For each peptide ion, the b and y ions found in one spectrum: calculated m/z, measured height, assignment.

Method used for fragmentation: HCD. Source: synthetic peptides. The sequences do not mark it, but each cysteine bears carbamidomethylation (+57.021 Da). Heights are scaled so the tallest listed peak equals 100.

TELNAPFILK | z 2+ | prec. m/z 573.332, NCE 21
147.113 7 y1
231.098 92 b2
260.197 8 y2
344.182 22 b3
373.281 2 y3
458.225 8 b4
458.287 18 y8(2+)
522.808 3 y9(2+)
529.262 9 b5
617.402 30 y5
688.439 23 y6
802.482 56 y7
886.467 4 b8
915.566 100 y8
999.551 4 b9
1044.609 2 y9

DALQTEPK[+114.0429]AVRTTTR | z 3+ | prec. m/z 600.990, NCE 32
175.119 3 y1
187.071 14 b2
300.155 7 b3
402.738 1 y7(2+)
428.214 1 b4
572.333 47 y9(2+)
636.855 22 y10(2+)
687.378 100 y11(2+)
751.408 62 y12(2+)
807.950 13 y13(2+)

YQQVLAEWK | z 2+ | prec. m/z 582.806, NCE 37
147.113 26 y1
292.129 60 b2
333.192 100 y2
420.188 17 b3
462.235 20 y3
533.272 51 y4
646.356 46 y5
745.424 26 y6
873.483 23 y7

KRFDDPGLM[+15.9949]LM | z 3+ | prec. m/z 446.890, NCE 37
150.058 81 y1
263.142 17 y2
274.153 2 b4(2+)
285.203 3 b2
331.666 13 b5(2+)
408.704 70 b7(2+)
432.272 4 b3
465.246 83 b8(2+)
538.763 13 b9(2+)
547.299 24 b4
662.326 100 b5
759.378 3 b6
816.400 81 b7
929.484 35 b8
1076.519 5 b9

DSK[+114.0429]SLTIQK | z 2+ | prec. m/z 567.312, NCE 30
147.113 31 y1
203.066 5 b2
275.171 31 y2
388.255 17 y3
445.204 24 b3
466.282 37 y7(2+)
489.303 34 y4
509.798 25 y8(2+)
532.236 5 b4
602.387 24 y5
645.320 4 b5
689.419 100 y6
746.368 5 b6
859.452 4 b7
931.557 10 y7
987.511 3 b8
1018.589 1 y8

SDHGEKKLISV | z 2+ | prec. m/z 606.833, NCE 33
118.086 9 y1
205.118 60 y2
318.202 8 y3
340.125 36 b3
391.693 22 b7(2+)
397.147 13 b4
448.235 30 b8(2+)
504.777 100 b9(2+)
505.803 83 y9(2+)
526.189 21 b5
548.293 38 b10(2+)
687.476 14 y6
782.379 25 b7
873.540 23 y8
895.463 30 b8
1008.547 30 b9

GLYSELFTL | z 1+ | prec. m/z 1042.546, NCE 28
171.113 7 b2
233.150 30 y2
334.176 51 b3
380.218 15 y3
421.208 26 b4
493.302 7 y4
550.251 91 b5
663.335 100 b6
709.377 2 y6
810.403 50 b7
872.440 2 y7
911.451 31 b8

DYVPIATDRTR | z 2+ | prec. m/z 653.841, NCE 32
175.119 6 y1
276.167 4 y2
279.098 48 b2
360.193 2 y6(2+)
378.166 6 b3
432.268 18 y3
465.262 100 y8(2+)
475.219 2 b4
514.796 13 y9(2+)
596.328 51 y10(2+)
648.342 2 y5
659.340 1 b6
719.379 4 y6
832.464 2 y7
929.516 24 y8

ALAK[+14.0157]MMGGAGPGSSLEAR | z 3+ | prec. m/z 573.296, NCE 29
175.119 4 y1
185.128 4 b2
246.156 15 y2
375.199 10 y3
387.704 5 b8(2+)
398.276 1 b4
408.714 100 y8(2+)
423.222 5 b9(2+)
437.225 27 y9(2+)
451.733 2 b10(2+)
488.283 15 y4
528.770 1 b12(2+)
529.317 4 b5
572.286 1 b13(2+)
575.315 32 y5
660.357 7 b6
662.347 33 y6
717.379 6 b7
719.368 61 y7
731.861 3 y15(2+)
767.379 17 y16(2+)
774.400 37 b8
816.421 49 y8
845.437 30 b9
873.442 19 y9
902.459 59 b10

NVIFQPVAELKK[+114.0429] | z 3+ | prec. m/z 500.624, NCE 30
214.119 68 b2
261.156 34 y1
327.203 35 b3
389.251 17 y2
449.771 38 y7(2+)
474.271 12 b4
502.335 34 y3
602.330 20 b5
631.377 22 y4
699.382 4 b6
702.414 92 y5
801.483 14 y6
869.488 4 b8
898.536 100 y7
1026.594 3 y8

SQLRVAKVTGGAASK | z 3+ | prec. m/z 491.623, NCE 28
147.113 8 y1
216.098 12 b2
234.145 7 y2
296.158 5 y7(2+)
305.182 3 y3
328.198 1 b6(2+)
329.182 1 b3
345.693 6 y8(2+)
376.219 1 y4
392.245 11 b7(2+)
409.740 4 y9(2+)
441.780 46 b8(2+)
485.283 3 b4
490.262 30 y6
492.303 100 b9(2+)
520.814 2 b10(2+)
572.844 2 y12(2+)
584.352 4 b5
584.844 2 b12(2+)
591.310 55 y7
620.362 4 b13(2+)
629.385 12 y13(2+)
655.389 18 b6
663.878 5 b14(2+)
690.378 13 y8
783.484 18 b7
818.473 2 y9

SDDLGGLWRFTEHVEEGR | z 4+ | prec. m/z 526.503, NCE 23
203.066 21 b2
232.140 2 y2
318.093 20 b3
363.680 1 y6(2+)
431.177 3 b4
482.569 1 y11(3+)
490.226 3 y4
539.271 6 y13(3+)
558.278 73 y14(3+)
589.294 2 y5
595.973 31 y15(3+)
634.315 100 y16(3+)
672.657 16 y17(3+)
723.350 2 y11(2+)
836.913 4 y14(2+)

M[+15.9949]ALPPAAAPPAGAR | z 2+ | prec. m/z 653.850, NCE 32
219.080 28 b2
332.164 37 b3
439.746 14 y10(2+)
471.267 1 y5
488.272 100 y11(2+)
568.320 19 y6
639.357 6 y7
710.394 7 y8
781.432 6 y9
878.484 20 y10
975.537 91 y11
1088.621 1 y12